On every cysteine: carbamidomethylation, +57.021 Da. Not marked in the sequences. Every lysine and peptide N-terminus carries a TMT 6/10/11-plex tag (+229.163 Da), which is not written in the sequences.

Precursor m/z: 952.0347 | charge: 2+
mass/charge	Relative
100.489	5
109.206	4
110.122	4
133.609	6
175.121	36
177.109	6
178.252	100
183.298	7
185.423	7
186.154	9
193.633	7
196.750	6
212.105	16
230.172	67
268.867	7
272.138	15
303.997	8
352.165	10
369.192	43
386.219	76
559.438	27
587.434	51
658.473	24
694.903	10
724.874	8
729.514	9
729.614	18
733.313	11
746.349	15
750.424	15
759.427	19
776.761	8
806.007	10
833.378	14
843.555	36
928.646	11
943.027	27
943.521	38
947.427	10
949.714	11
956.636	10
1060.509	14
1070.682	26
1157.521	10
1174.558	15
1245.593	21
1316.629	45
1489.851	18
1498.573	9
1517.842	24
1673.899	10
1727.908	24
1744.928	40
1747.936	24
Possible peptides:
  KAANINSGSSEPNR | 0.99
Chemical formula: C73[13C]8H137N23[15N]2O27 | Theoretical neutral mass: 1902.0325 Da | Matched intensity: 67% | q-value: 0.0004 | Organism: Desulfitobacterium hafniense | Neutral mass: 1902.055 Da | Residues whose order the peaks leave open: G8-S10, P12-N13
Peak labels: 175.121 -> y1, 386.219 -> y3, 746.349 -> y7, 833.378 -> y8, 947.427 -> y9, 1060.509 -> y10, 1174.558 -> y11, 1245.593 -> y12, 1316.629 -> y13, 587.434 -> b1, 658.473 -> b2, 729.514 -> b3, 843.555 -> b4, 956.636 -> b5, 1070.682 -> b6, 694.903 -> b10^2, 1517.842 -> b11, 759.427 -> b11^2, 272.138 -> y2-NH3, 369.192 -> y3-NH3, 1157.521 -> y11-NH3, 750.424 -> b11-H2O^2, 559.438 -> a1, 928.646 -> a5, 1489.851 -> a11, 943.027 -> precursor-H2O^2, 943.521 -> precursor-NH3^2, 212.105 -> internal-PN, 230.172 -> cleaved tag

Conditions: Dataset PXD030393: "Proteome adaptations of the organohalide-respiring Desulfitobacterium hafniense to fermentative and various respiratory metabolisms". Sample organism: Desulfitobacterium hafniense DCB-2. Recorded for this sample: strain: DCB-2; material: cells; extract: OFF-Gel peptide fraction; fraction: 12. Cleavage enzyme: trypsin. MS/MS on Orbitrap Fusion Lumos, fragmentation by HCD.